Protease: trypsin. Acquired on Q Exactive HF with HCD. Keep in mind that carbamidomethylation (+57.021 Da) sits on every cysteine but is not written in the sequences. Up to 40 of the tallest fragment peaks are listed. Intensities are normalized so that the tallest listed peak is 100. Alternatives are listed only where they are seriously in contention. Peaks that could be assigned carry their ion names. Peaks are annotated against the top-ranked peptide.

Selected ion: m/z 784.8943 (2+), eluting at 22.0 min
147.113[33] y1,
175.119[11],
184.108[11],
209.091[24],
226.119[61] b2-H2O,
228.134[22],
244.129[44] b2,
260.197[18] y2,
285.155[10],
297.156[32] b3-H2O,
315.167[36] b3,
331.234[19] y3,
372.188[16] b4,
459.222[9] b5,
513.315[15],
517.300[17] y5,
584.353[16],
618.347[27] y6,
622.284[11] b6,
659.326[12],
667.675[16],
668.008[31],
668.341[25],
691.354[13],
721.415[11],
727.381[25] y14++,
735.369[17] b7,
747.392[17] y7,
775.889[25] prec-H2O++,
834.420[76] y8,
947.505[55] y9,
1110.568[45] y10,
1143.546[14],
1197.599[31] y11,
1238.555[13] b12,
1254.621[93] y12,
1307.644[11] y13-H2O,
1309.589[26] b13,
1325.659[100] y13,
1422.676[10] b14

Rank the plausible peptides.
DKAGSYLSETGEAIK 0.99

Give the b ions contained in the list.
b2, b3, b4, b5, b6, b7, b12, b13 and b14.

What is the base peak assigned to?
The peak at m/z 1325.659 comes from y13, that is, the last 13 residues (AGSYLSETGEAIK), charge 1+.

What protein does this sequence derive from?
Late embryogenesis abundant protein 29 (LEA29, Q9LW12), residues 117 to 131 (shared; other genes: 1).

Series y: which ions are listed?
y1, y2, y3, y5, y6, y7, y8, y9, y10, y11, y12, y13 and y14.